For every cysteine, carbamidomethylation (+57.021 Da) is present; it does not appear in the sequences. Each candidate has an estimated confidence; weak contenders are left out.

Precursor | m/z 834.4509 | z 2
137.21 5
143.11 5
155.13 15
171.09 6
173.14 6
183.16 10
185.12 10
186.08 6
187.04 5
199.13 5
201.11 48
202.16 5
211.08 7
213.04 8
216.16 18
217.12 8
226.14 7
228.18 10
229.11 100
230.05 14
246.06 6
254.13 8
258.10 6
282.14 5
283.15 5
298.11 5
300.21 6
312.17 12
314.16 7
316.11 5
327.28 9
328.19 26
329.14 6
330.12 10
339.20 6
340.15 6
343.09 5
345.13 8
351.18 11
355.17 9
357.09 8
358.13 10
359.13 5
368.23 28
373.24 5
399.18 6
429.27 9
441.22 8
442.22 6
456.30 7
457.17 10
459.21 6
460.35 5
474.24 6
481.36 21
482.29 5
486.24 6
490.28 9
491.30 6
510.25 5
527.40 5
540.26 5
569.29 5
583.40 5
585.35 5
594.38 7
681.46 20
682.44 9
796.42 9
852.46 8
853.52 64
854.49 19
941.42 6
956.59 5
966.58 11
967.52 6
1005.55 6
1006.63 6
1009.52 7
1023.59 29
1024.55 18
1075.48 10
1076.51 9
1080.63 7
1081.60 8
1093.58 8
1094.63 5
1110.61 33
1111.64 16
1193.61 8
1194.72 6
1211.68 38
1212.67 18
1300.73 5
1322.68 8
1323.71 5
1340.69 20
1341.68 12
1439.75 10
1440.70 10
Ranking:
1. VEVETSGIGDSLLNVK(+8.01) - 99%
Mods: a heavy SILAC label on K16; Calculated mass: 1666.8869 Da; Share of listed intensity explained: 62%; Cleavages seen: 14 of 15; From protein: Zinc finger CCCH domain-containing protein 11A (ZC3H11A, O75152); Organism: Homo sapiens; Neutral mass: 1666.887 Da; Order taken from the database: V1-E2
Identified fragments: y1 +K(+8.01) at 155.13 | y2 +V at 254.13 | y3 +N at 368.23 | y4 +L at 481.36 | y5 +L at 594.38 | y6 +S at 681.46 | y7 +D at 796.42 | y8 +G at 853.52 | y9 +I at 966.58 | y10 +G at 1023.59 | y11 +S at 1110.61 | y12 +T at 1211.68 | y13 +E at 1340.69 | y14 +V at 1439.75 | b2 +VE at 229.11 | b3 +V at 328.19 | b4 +E at 457.17 | b13 at 1300.73 | y1-H2O at 137.21 | y3-NH3 at 351.18 | y10-H2O at 1005.55 | y10-NH3 at 1006.63 | y11-NH3 at 1093.58 | y12-H2O at 1193.61 | y13-H2O at 1322.68 | b2-H2O at 211.08 | b5-H2O at 540.26 | a2 at 201.11 | a3 at 300.21 | a4 at 429.27 | y4 iso1 at 482.29 | y6 iso1 at 682.44 | y8 iso1 at 854.49 | y9 iso1 at 967.52 | y10 iso1 at 1024.55 | y11-NH3 iso1 at 1094.63 | y11 iso1 at 1111.64 | y12 iso1 at 1212.67 | y13 iso1 at 1341.68 | y14 iso1 at 1440.70

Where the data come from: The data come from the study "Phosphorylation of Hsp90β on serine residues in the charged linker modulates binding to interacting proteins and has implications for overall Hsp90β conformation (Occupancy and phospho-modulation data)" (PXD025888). The sample under study is from Homo sapiens. The mass spectrometer was Orbitrap Fusion. MS2 resolution: low (0.5 m/z tolerance).